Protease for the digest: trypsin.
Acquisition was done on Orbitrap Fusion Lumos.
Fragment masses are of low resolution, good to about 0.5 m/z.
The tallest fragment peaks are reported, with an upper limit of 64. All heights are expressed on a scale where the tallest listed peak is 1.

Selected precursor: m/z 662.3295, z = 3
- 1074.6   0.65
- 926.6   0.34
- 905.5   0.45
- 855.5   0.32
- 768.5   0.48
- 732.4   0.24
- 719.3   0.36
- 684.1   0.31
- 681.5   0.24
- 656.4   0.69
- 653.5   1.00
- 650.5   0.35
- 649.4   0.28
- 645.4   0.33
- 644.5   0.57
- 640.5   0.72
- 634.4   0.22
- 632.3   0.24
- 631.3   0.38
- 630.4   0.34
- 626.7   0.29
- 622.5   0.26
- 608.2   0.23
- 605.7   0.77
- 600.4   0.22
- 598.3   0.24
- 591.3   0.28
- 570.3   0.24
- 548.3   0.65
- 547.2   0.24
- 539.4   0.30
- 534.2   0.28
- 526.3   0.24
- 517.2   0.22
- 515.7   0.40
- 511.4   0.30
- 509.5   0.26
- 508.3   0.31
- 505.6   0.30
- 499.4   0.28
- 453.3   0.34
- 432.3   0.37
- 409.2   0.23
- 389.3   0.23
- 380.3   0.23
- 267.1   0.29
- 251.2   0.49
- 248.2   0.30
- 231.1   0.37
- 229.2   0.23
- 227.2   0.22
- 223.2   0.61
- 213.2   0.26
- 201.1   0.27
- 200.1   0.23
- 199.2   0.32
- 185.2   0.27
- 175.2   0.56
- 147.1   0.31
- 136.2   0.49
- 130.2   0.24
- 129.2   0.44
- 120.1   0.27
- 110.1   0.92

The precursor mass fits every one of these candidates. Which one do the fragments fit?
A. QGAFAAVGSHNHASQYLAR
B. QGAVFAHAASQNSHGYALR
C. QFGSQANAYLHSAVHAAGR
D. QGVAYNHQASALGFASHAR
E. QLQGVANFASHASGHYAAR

(C)

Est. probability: 99%
Peaks accounted for:
ion	m/z
imm(H)	110.1
imm(F)	120.1
imm(Y)	136.2
y(1)	175.2
a(2)	248.2
y(9)++	453.3
y(5)	511.4
b(5)	548.3
y(11)++ or a(6)	591.3
b(11)-H2O++	600.4
precursor-H2O+++	656.4
y(7)	681.5
y(13)++	684.1
y(14)++	719.3
y(8)	768.5
y(17)++	855.5
y(9)	905.5